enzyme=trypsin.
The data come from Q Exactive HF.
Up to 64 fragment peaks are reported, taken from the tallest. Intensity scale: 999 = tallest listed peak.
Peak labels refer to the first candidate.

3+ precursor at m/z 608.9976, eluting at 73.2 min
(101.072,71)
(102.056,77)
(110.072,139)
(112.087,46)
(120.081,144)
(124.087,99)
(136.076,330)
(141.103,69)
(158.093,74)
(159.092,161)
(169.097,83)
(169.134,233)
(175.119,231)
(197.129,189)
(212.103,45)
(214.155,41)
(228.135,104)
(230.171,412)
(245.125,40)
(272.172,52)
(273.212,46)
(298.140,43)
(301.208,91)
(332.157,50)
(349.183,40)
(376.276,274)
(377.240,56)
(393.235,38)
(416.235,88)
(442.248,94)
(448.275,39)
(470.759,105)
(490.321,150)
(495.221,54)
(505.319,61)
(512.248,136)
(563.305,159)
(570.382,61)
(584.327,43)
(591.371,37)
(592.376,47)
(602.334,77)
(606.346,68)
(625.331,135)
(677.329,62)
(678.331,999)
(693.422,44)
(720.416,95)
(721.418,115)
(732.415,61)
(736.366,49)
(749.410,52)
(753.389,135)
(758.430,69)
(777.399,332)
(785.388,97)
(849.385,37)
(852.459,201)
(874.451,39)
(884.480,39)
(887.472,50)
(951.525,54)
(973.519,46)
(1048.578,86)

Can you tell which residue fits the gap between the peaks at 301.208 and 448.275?
They sit 147.067 apart, and that matches phenylalanine (F) (residue mass 147.068).

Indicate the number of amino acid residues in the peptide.
Number of residues: 14.

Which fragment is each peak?
- y1 +R, 175.119
- y3 +SS, 349.183
- y4 +Y, 512.248
- y5 +I, 625.331
- y6 +Q, 753.389
- y7 +V, 852.459
- y8 +V, 951.525
- y9 +P, 1048.578
- b1 +(+229.16)-A, 301.208
- b2 +F, 448.275
- b3 +D, 563.305
- b4 +D, 678.331
- b5 +V, 777.399
- b6 +P, 874.451
- b7 +V, 973.519
- y1-NH3, 158.093
- y2-NH3, 245.125
- y3-NH3, 332.157
- y4-NH3, 495.221
- y6-NH3, 736.366
- a1, 273.212
- int. VP-CO, 169.134
- int. VP, 197.129
- int. VQ, 228.135
- immonium Q, 101.072
- immonium R-NH3, 112.087
- immonium F, 120.081
- immonium Y, 136.076
- intact tag, 230.171

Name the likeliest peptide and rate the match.
1) (+229.16)-AFDDVPVVQIYSSR [99%]